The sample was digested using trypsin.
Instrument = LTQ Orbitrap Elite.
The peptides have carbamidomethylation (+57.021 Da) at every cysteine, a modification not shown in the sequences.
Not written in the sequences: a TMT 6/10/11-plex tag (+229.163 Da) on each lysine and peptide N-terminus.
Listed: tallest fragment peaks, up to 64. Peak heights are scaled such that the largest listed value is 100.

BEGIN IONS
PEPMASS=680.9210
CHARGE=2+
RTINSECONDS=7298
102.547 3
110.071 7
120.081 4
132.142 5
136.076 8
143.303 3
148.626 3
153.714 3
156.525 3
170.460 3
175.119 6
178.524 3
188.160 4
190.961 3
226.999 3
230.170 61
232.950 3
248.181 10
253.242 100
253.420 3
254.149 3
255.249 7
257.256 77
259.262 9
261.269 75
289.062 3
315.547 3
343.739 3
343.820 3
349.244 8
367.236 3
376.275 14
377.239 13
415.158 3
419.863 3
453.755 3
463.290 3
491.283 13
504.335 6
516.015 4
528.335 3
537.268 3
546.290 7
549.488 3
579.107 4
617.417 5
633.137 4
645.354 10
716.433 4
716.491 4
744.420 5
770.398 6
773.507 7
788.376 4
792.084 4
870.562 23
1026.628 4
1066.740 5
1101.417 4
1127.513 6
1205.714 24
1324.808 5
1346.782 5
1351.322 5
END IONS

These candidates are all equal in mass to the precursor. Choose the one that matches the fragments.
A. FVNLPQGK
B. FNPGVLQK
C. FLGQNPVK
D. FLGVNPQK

(B)
Matched b and y fragment ions: 2 for A, 10 for B, 2 for C and 3 for D.

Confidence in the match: very high
Assignments: [(120.08, "imm F"), (230.17, "cleaved tag"), (349.24, "a1"), (376.28, "y1"), (377.24, "b1"), (463.29, "a2"), (491.28, "b2"), (504.34, "y2"), (617.42, "y3"), (645.35, "b4"), (716.43, "a5"), (716.49, "y4"), (744.42, "b5"), (773.51, "y5"), (870.56, "y6")]